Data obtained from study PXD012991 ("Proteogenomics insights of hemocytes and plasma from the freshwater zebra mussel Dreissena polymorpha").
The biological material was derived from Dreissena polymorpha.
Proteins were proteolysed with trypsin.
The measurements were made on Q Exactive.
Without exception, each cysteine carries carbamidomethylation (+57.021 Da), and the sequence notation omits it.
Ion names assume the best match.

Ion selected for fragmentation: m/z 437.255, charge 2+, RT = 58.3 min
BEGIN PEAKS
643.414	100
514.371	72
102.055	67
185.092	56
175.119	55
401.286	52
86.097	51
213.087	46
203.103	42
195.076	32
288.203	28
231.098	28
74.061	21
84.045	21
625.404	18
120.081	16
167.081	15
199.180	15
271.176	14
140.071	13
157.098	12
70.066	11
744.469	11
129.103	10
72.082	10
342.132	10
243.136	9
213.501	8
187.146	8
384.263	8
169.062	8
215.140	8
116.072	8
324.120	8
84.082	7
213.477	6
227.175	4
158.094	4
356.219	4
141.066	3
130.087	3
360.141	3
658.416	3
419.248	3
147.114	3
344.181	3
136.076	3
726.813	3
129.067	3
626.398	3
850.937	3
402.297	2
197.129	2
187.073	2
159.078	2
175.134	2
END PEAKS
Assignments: y1 +R = 175.119; y2 +L = 288.203; y3 +I = 401.286; y5 +LE = 643.414; b2 +TE = 231.098; b3 +L = 344.181; y1-NH3 = 158.094; y2-NH3 = 271.176; y3-NH3 = 384.263; y5-H2O = 625.404; b2-H2O = 213.087; a1 = 74.061; a2 = 203.103; int(IL-CO) = 199.180; int(IL) = 227.175; int(LEI) = 356.219; E-H2O immonium = 84.045; L/I immonium = 86.097; E immonium = 102.055
Leading candidate: TELEILR
ID confidence: tentative
Competing matches: TEIELLR, tentative
Mass alone cannot separate the I and L versions.
Precursor neutral mass: 872.495 Da